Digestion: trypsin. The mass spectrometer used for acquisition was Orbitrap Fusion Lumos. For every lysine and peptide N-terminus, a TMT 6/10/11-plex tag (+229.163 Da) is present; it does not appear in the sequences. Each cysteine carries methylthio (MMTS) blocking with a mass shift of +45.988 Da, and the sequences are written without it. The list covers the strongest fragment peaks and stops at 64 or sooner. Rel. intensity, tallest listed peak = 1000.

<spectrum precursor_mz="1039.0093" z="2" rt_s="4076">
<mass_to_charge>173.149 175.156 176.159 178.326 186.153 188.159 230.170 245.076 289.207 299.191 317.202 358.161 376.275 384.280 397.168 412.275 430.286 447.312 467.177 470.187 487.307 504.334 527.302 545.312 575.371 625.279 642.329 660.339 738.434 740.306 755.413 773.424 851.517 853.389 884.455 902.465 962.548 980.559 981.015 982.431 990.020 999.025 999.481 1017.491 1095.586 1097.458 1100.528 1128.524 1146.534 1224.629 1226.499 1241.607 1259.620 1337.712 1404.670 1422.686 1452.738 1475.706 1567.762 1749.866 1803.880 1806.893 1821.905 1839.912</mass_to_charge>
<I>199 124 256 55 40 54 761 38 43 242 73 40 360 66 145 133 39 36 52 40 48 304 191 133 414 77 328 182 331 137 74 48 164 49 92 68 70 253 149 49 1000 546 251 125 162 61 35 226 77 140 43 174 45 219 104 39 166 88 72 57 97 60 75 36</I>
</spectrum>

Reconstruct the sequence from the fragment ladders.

The neutral mass calculated from the precursor m/z 1039.0093 and charge 2+ is 2076.004 Da.

The y series goes from the C-terminus, and its starting value is water plus a proton (19.018):
y1 376.275: +357.257 = K(+229.16)
y2 504.334: +128.059 = Q
y3 575.371: +71.037 = A
y4 738.434: +163.063 = Y
y5 851.517: +113.083 = L/I
y6 980.559: +129.042 = E
y7 1095.586: +115.027 = D
y8 1224.629: +129.043 = E
y9 1337.712: +113.083 = L/I
y10 1452.738: +115.026 = D
y11 1567.762: +115.024 = D
Beyond the last y ion, up to the whole peptide (MH+): 509.25 = unidentified residues

Starting from a proton (1.007), the b series reads from the N-terminus:
b1 397.168: +396.161 = S(+79.97) with the terminal +229.16
b3 625.279: +228.111 = a gap that could be D + L/I, or E + V, or M + P
b4 740.306: +115.027 = D
b5 853.389: +113.083 = L/I
b6 982.431: +129.042 = E
b7 1097.458: +115.027 = D
b8 1226.499: +129.041 = E

Given the precursor mass, the b ion at 397.168 and the y ion at 1567.762 break bonds that are 113.09 apart: L/I

S[+79.9663]IDDLEDELYAQK, calculated mass 2076.007 Da, is the peptide that was matched. Caveat: nothing in these steps tells L from I.

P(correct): 99%
Fragment annotation: 230.170 whole tag, 245.076 internal ED, 358.161 internal DLE, 376.275 y1, 397.168 b1, 412.275 b2-H3PO4, 487.307 y2-NH3, 504.334 y2, 527.302 b3-H3PO4, 575.371 y3, 625.279 b3, 642.329 b4-H3PO4, 738.434 y4, 740.306 b4, 755.413 b5-H3PO4, 851.517 y5, 853.389 b5, 884.455 b6-H3PO4, 962.548 y6-H2O, 980.559 y6, 982.431 b6, 990.020 p-H3PO4^2, 999.481 b7-H3PO4, 1095.586 y7, 1097.458 b7, 1128.524 b8-H3PO4, 1224.629 y8, 1226.499 b8, 1241.607 b9-H3PO4, 1337.712 y9, 1404.670 b10-H3PO4, 1452.738 y10, 1475.706 b11-H3PO4, 1567.762 y11